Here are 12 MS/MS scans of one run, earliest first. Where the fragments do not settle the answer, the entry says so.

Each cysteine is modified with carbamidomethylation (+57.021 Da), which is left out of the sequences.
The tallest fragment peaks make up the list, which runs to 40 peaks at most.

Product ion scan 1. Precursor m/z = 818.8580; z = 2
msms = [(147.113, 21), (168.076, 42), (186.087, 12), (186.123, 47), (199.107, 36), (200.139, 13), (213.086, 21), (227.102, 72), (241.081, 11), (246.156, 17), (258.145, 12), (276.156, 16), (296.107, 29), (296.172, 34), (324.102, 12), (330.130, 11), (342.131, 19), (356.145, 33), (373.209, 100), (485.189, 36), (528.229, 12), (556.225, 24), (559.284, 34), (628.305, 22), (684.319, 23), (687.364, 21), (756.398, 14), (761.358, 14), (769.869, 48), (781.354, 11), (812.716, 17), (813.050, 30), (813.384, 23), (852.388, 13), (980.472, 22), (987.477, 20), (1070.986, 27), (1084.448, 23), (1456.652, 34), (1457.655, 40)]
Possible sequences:
* CYTTEKKS[Phospho]PSEAR	very likely
Molecular formula: C64H106N19O27PS; Calculated monoisotopic mass: 1635.6964 Da; Share of listed intensity explained: 17%
Ion assignments: 246.156: y_2, 559.284: y_5, 324.102: b_2, 628.305: y_6-H3PO4, 756.398: y_7-H3PO4, 296.107: a_2, 769.869: parent-H3PO4²⁺
Another precursor seems to contribute: QGKPEEEAKPDEQGQDEGKPEK/3 at m/z 818.39, with 147.113: y_1, 186.087: b_2, 276.156: y_2, 373.209: y_3, 687.364: y_6, 987.477: y_9, 1456.652: y_13

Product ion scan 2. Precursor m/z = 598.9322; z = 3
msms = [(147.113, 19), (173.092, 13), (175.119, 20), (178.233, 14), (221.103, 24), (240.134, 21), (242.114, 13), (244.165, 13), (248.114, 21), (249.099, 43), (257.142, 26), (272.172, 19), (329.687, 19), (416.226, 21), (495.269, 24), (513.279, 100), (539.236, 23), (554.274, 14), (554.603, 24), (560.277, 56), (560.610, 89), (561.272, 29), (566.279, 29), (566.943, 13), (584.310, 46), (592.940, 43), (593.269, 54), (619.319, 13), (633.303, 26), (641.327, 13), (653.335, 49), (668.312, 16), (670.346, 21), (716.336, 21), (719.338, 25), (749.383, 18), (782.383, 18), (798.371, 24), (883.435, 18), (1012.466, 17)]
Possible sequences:
* QHYQKETES[Phospho]APGSPR	near certain
Molecular formula: C72H112N23O29P; Calculated monoisotopic mass: 1793.7734 Da; Share of listed intensity explained: 41%
Ion assignments: 175.119: y_1, 272.172: y_2, 416.226: y_4, 513.279: y_5, 257.142: y_5²⁺, 495.269: y_5-H2O, 653.335: y_7-H3PO4, 782.383: y_8-H3PO4, 883.435: y_9-H3PO4, 1012.466: y_10-H3PO4, 248.114: b_2-H2O, 249.099: b_2-NH3, 539.236: b_4-H2O, 668.312: b_5-NH3, 566.279: parent-H3PO4³⁺, 242.114: internal PGS

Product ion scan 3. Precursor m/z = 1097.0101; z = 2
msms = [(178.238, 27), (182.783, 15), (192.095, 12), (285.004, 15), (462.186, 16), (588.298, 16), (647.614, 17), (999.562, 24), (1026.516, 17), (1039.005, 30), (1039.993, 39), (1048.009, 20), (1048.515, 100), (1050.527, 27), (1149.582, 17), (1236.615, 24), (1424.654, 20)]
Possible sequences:
* KEDSKTS[Phospho]TSVTSVNQASTSR	long shot
* KEDSKT[Phospho]STSVTSVNQASTSR	long shot
* KEDS[Phospho]KTSTSVTSVNQASTSR	long shot
* KEDSKTST[Phospho]SVTSVNQASTSR	long shot
Ion assignments (top candidate): 1050.527: y_10, 1149.582: y_11, 1236.615: y_12, 588.298: b_5, 1048.009: parent-H3PO4²⁺

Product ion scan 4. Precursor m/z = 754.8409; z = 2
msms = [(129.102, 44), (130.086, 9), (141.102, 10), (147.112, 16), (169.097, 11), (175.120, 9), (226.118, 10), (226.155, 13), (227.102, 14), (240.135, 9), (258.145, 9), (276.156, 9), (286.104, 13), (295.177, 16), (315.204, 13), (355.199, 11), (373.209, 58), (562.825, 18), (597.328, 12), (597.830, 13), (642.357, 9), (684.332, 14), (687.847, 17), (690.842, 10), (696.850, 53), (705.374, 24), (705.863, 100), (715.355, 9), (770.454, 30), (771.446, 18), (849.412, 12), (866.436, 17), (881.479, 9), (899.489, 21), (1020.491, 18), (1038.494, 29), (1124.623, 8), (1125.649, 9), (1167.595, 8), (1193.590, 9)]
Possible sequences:
* GSTSS[Phospho]TRLHEPEK	long shot
* GSTS[Phospho]STRLHEPEK	long shot
* GSTSST[Phospho]RLHEPEK	long shot
* GST[Phospho]SSTRLHEPEK	long shot
Ion assignments (top candidate): 147.112: y_1, 276.156: y_2, 373.209: y_3, 129.102: y_1-H2O, 130.086: y_1-NH3, 258.145: y_2-H2O, 355.199: y_3-H2O, 1038.494: b_10-H3PO4, 705.863: parent-H3PO4²⁺

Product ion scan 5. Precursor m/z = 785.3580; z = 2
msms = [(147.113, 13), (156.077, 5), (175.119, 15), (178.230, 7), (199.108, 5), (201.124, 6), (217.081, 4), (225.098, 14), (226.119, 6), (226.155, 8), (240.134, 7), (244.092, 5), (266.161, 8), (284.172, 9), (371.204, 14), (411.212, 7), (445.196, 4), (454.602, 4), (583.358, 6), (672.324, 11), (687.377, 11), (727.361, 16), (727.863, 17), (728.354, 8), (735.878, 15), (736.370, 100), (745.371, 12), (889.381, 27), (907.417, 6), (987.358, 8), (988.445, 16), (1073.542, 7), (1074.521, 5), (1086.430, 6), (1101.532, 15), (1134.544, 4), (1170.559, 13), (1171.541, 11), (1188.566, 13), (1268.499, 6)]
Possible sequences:
* RQGS[Phospho]FSEDVISHK	likely
* RQGSFS[Phospho]EDVISHK	long shot
Ion assignments (top candidate): 147.113: y_1, 284.172: y_2, 371.204: y_3, 583.358: y_5, 987.358: b_8, 1086.430: b_9, 266.161: y_2-H2O, 411.212: b_4-H3PO4, 889.381: b_8-H3PO4, 445.196: b_8-H3PO4²⁺, 988.445: b_9-H3PO4, 1101.532: b_10-H3PO4, 1188.566: b_11-H3PO4, 736.370: parent-H3PO4²⁺, 201.124: internal IS, 217.081: internal SE, 225.098: internal SH

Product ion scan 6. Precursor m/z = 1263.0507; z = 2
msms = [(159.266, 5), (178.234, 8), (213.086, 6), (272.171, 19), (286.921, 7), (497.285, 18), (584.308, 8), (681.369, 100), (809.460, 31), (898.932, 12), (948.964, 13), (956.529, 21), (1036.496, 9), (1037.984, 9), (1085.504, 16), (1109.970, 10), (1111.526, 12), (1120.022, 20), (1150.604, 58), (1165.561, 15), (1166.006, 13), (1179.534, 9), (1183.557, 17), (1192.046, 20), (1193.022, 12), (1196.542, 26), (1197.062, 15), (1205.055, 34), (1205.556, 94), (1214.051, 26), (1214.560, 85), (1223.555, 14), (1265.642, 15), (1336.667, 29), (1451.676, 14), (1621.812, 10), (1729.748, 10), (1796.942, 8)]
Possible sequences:
* STS[Phospho]SGETSSGLDADGHFKPSPQPR	likely
* STSS[Phospho]GETSSGLDADGHFKPSPQPR	long shot
Ion assignments (top candidate): 272.171: y_2, 497.285: y_4, 584.308: y_5, 681.369: y_6, 809.460: y_7, 956.529: y_8, 1150.604: y_10, 1265.642: y_11, 1336.667: y_12, 1451.676: y_13, 1621.812: y_15, 948.964: y_18²⁺, 1085.504: y_21²⁺, 1120.022: y_22-H3PO4²⁺, 1214.051: parent-H3PO4²⁺

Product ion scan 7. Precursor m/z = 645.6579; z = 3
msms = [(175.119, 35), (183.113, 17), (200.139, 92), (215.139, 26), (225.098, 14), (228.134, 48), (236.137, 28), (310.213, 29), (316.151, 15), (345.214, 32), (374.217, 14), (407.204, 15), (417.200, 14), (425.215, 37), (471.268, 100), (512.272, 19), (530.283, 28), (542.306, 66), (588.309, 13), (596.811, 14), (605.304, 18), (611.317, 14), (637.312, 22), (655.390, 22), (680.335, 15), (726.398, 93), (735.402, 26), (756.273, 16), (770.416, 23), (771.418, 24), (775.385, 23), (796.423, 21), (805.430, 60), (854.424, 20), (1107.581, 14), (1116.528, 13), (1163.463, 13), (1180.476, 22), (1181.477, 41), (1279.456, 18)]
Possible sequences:
* NLGTPTSSTPRPSIT[Phospho]PTK	toss-up
* NLGTPTSSTPRPS[Phospho]ITPTK	long shot
* NLGTPTSST[Phospho]PRPSITPTK	long shot
Ion assignments (top candidate): 345.214: y_3, 775.385: y_14²⁺, 854.424: y_16²⁺, 228.134: b_2, 726.398: y_14-H3PO4²⁺, 805.430: y_16-H3PO4²⁺, 200.139: a_2

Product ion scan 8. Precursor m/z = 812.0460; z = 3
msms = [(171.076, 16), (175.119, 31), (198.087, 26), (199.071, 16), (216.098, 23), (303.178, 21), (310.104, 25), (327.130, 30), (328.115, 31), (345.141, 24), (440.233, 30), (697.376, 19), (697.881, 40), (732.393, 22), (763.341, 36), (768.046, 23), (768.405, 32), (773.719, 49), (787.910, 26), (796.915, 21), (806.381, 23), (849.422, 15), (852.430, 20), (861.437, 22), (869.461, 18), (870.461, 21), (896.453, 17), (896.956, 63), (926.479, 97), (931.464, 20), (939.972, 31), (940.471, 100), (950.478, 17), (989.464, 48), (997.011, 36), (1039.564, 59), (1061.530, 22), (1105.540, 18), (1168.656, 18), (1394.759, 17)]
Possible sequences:
* QSELSAEES[Phospho]PEKLGTSQLHQR	near certain
Molecular formula: C97H161N30O41P; Calculated monoisotopic mass: 2433.1173 Da; Share of listed intensity explained: 45%
Ion assignments: 175.119: y_1, 303.178: y_2, 440.233: y_3, 768.405: y_6, 869.461: y_7, 926.479: y_8, 1039.564: y_9, 697.376: y_12²⁺, 216.098: b_2, 345.141: b_3, 852.430: y_7-NH3, 896.453: y_16-H3PO4²⁺, 939.972: y_17-H3PO4²⁺, 198.087: b_2-H2O, 199.071: b_2-NH3, 327.130: b_3-H2O, 328.115: b_3-NH3, 806.381: parent-NH3³⁺

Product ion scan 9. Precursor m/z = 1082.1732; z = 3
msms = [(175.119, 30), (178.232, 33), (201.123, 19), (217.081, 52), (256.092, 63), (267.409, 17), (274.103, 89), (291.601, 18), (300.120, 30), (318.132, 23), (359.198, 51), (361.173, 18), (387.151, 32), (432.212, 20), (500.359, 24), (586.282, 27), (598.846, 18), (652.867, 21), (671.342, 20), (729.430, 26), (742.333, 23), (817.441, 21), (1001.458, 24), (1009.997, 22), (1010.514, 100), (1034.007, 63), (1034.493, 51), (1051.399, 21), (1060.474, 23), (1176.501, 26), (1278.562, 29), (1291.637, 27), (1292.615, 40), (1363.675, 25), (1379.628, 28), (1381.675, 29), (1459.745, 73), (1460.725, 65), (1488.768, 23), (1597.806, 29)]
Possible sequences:
* ASDIPSSDAKSS[Phospho]PPVEHPAGTSTTDNDVIIR	long shot
* ASDIPS[Phospho]SDAKSSPPVEHPAGTSTTDNDVIIR	long shot
* ASDIPSSDAKS[Phospho]SPPVEHPAGTSTTDNDVIIR	long shot
* ASDIPSS[Phospho]DAKSSPPVEHPAGTSTTDNDVIIR	long shot
Ion assignments (top candidate): 175.119: y_1, 500.359: y_4, 729.430: y_6, 1291.637: y_12, 1459.745: y_14, 1009.997: y_19²⁺, 274.103: b_3, 256.092: b_3-H2O, 300.120: internal TTD-H2O, 318.132: internal TTD, 387.151: internal PSSD, 586.282: internal PSSDAK

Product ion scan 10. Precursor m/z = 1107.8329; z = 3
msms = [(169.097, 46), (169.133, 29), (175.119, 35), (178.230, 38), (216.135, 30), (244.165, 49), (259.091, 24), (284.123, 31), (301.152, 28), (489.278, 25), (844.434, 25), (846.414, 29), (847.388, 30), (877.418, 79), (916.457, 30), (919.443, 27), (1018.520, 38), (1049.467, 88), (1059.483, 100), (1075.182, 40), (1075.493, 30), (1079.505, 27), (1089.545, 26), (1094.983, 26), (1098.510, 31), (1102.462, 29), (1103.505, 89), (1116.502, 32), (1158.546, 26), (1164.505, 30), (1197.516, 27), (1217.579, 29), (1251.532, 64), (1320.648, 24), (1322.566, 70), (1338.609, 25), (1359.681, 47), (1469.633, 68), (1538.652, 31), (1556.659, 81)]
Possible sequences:
* SKKYS[Phospho]DVEVPASVTGHSFASDGDSGTCSPLR	likely
* S[Phospho]KKYSDVEVPASVTGHSFASDGDSGTCSPLR	long shot
Ion assignments (top candidate): 175.119: y_1, 877.418: y_8, 1049.467: y_10, 1164.505: y_11, 1251.532: y_12, 1322.566: y_13, 1469.633: y_14, 1556.659: y_15, 1103.505: y_22²⁺, 216.135: b_2, 1116.502: b_9, 1079.505: b_20²⁺, 1538.652: y_15-H2O, 1094.983: y_22-NH3²⁺, 489.278: b_4-H2O, 919.443: b_8-H3PO4, 1018.520: b_9-H3PO4, 1217.579: b_24-H3PO4²⁺, 1075.182: parent-H3PO4³⁺, 169.097: internal PA

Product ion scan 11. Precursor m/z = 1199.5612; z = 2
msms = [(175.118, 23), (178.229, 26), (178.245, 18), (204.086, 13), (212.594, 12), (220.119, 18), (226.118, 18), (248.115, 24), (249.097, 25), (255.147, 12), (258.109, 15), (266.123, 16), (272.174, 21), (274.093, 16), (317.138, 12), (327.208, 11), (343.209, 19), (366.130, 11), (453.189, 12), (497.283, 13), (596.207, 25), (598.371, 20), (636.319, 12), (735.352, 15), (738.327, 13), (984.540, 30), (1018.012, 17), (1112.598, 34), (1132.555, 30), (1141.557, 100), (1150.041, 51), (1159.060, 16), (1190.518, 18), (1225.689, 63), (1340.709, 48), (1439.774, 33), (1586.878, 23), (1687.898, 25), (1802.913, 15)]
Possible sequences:
* QHS[Phospho]YDTFVDLQKEEAALAPR	very likely
* QHSY[Phospho]DTFVDLQKEEAALAPR	long shot
Molecular formula: C102H157N28O37P; Calculated monoisotopic mass: 2397.1002 Da; Share of listed intensity explained: 49%
Ion assignments (top candidate): 175.118: y_1, 272.174: y_2, 343.209: y_3, 598.371: y_6, 984.540: y_9, 1112.598: y_10, 1225.689: y_11, 1340.709: y_12, 1439.774: y_13, 1586.878: y_14, 1687.898: y_15, 1802.913: y_16, 266.123: b_2, 255.147: y_2-NH3, 1018.012: y_18-H3PO4²⁺, 248.115: b_2-H2O, 249.097: b_2-NH3

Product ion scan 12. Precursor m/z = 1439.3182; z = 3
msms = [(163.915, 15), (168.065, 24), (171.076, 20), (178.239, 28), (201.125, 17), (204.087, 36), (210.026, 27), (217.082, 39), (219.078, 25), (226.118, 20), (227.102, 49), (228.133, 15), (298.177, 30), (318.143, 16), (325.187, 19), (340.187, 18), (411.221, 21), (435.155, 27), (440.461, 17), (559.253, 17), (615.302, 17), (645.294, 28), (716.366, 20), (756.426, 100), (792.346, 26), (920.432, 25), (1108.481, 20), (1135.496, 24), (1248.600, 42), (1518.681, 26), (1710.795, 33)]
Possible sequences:
* SPLMSEFQSQISS[Phospho]NPELAAIFESIQKDSSSTNLESMDTS	long shot
* SPLMSEFQSQISSNPELAAIFESIQKDSS[Phospho]STNLESMDTS	long shot
* SPLMSEFQSQISSNPELAAIFESIQKDS[Phospho]SSTNLESMDTS	long shot
* SPLMSEFQSQISSNPELAAIFESIQKDSSS[Phospho]TNLESMDTS	long shot
Ion assignments (top candidate): 298.177: b_3, 645.294: b_6, 920.432: b_8, 1135.496: b_10, 1248.600: b_11, 1710.795: b_31²⁺, 435.155: y_4-H2O, 1518.681: b_14-H3PO4, 340.187: internal PEL

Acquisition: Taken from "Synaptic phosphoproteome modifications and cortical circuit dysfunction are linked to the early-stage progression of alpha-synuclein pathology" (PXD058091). organism=Mus musculus. The sample: strain: C57; material: sensorimotor cortex homogenate; treatment: monomeric alpha-synuclein (control); time: 3 months post-injection; extract: phosphopeptide enrichment (PolyMAC). Protein cleavage by trypsin. Fragmentation was carried out by HCD, with Orbitrap Fusion Lumos as the instrument.